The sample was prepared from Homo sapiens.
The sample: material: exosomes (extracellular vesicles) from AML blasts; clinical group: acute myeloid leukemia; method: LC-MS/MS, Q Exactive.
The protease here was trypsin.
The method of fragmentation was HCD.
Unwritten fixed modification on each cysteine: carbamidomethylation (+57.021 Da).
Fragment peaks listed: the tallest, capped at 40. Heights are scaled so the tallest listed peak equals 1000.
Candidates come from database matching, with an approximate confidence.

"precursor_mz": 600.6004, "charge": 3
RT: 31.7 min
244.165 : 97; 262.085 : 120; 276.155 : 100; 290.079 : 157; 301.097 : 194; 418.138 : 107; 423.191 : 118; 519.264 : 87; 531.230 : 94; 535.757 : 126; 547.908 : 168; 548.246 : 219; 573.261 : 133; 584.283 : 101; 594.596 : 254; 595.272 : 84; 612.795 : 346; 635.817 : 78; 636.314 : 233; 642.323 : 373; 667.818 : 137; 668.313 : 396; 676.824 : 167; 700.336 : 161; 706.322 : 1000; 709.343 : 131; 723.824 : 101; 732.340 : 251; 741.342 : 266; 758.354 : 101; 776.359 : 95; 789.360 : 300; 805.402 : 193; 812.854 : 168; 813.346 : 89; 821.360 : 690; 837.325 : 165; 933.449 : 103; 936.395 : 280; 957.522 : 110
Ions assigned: 262.09 int(TC), 276.16 y(2), 290.08 int(CE), 301.10 b(3)-H2O, 418.14 int(CEQ), 423.19 y(3), 535.76 y(8)²⁺, 547.91 y(13)³⁺, 548.25 y(13)³⁺ isotope, 584.28 y(9)²⁺, 594.60 precursor-H2O³⁺, 612.80 y(10)²⁺, 642.32 y(5)-CH4SO, 667.82 y(11)-H2O²⁺, 668.31 y(11)-NH3²⁺, 676.82 y(11)²⁺, 706.32 y(5), 709.34 y(12)-CH4SO²⁺, 732.34 y(12)-H2O²⁺, 741.34 y(12)²⁺, 789.36 y(13)-CH4SO²⁺, 812.85 y(13)-NH3²⁺, 821.36 y(13)²⁺, 933.45 y(7)
Rank 1: GTCEQGPHQVPWM(ox)EK (almost certain)
Theoretical neutral mass: 1798.7767 Da; Error: +1.5 ppm; Bond coverage: 10 of 14; From protein: Progranulin (GRN, P28799); Residues: 333-347; Residues the ladder does not order: G1-T2, Q9-V10, P11-W12, E14-K15